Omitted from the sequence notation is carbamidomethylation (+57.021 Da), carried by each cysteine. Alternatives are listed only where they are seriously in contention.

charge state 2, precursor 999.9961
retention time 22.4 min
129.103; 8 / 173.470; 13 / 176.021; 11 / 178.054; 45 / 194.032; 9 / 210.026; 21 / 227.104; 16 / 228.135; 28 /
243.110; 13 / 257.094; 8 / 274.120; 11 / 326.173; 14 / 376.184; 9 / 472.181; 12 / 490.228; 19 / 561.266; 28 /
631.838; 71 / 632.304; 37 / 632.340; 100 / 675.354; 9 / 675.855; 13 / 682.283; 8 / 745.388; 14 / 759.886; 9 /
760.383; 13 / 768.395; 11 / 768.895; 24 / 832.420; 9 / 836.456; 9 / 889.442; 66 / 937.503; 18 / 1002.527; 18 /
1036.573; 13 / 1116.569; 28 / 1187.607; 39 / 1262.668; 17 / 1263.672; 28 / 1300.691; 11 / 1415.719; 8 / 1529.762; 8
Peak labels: {"376.18": "y3 +NDK", "490.23": "y4 +N", "561.27": "y5 +A", "632.30": "y6 +A", "745.39": "y7 +I", "832.42": "y8 +S", "889.44": "y9 +G", "1002.53": "y10 +I", "1116.57": "y11 +N", "1187.61": "y12 +A", "1300.69": "y13 +I", "1415.72": "y14 +D", "1529.76": "y15 +N", "228.14": "b2 +VQ", "129.10": "y1-H2O", "682.28": "b6-NH3", "472.18": "int. NQND"}
Assignment: VQNQNDIANIGSIAANNDK
Probability correct: 0.99
Modified residues: none | Matched intensity: 41% | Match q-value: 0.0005 | Observed mass: 1997.978 Da | Order taken from the database: V1-Q2, N3-Q4, N17-K19

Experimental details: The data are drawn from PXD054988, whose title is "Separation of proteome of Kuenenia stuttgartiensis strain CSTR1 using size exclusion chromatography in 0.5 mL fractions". The sample under study is from Candidatus Kuenenia stuttgartensis. Sample details: run type: fraction series; strain: CSTR1; material: cell extract; extract: size exclusion fraction F17 (0.5 mL); fraction: F17. Digestion was done with trypsin. The peptide ions were fragmented by HCD; the mass spectrometer was Orbitrap Fusion.